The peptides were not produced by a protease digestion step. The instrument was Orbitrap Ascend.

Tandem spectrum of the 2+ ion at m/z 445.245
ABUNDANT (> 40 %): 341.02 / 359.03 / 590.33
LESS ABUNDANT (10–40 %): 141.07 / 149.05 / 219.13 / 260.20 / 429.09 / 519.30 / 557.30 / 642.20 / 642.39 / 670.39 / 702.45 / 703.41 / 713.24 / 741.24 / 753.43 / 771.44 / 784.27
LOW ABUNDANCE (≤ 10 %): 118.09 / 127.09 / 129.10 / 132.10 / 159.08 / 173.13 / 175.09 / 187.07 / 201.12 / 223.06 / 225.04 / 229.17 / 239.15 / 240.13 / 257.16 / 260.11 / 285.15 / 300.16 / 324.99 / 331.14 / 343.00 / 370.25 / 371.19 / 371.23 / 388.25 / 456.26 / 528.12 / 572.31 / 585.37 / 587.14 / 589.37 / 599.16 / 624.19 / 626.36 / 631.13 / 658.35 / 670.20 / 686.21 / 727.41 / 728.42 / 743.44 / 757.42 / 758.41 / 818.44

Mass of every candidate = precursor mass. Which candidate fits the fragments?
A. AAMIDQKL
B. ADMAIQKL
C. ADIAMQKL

ADIAMQKL, candidate C.

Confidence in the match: secure
Ion assignments: 132.10 is y1 | 260.20 is y2 | 388.25 is y3 | 519.30 is y4 | 590.33 is y5 | 818.44 is y7 | 187.07 is b2 | 300.16 is b3 | 371.19 is b4 | 370.25 is y3-H2O | 371.23 is y3-NH3 | 159.08 is a2